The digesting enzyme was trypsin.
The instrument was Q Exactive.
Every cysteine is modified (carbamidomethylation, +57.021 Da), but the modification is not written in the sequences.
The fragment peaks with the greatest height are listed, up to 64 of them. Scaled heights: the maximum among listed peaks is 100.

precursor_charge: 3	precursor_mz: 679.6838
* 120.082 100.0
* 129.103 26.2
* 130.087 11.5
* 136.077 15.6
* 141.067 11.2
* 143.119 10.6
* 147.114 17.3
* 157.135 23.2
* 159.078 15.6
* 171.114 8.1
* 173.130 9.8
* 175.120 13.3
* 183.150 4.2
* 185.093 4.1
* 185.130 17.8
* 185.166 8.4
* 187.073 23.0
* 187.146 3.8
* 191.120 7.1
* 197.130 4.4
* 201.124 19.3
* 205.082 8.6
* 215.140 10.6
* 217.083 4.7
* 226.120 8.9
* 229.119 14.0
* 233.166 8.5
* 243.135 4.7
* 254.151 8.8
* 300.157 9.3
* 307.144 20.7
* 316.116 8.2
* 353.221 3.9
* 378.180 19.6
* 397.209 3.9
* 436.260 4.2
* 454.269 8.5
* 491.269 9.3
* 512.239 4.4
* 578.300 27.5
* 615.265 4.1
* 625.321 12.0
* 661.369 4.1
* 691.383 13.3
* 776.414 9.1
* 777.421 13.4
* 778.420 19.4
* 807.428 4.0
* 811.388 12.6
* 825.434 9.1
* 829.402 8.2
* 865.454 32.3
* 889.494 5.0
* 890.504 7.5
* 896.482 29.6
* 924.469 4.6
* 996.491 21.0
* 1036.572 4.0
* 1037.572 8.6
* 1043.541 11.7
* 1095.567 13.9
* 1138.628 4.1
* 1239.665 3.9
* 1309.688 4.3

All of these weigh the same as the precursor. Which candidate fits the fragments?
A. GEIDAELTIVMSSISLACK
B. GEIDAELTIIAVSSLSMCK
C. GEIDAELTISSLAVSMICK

A
b and y ions matched: 16 for A, 9 for B and 9 for C.

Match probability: 0.99
Identified fragments:
ion	m/z
y8	865.454
y5	578.300
y1-H2O	129.103
b2	187.073
y9	996.491
y2	307.144
y3	378.180
y7	778.420
y1	147.114
a2	159.078
y10	1095.567
y6	691.383
b8-H2O	811.388
y1-NH3	130.087
b3	300.157
y4	491.269
y14²⁺	776.414
b8	829.402
internal DAE	316.116
b9-H2O	924.469
y12	1309.688
b6	615.265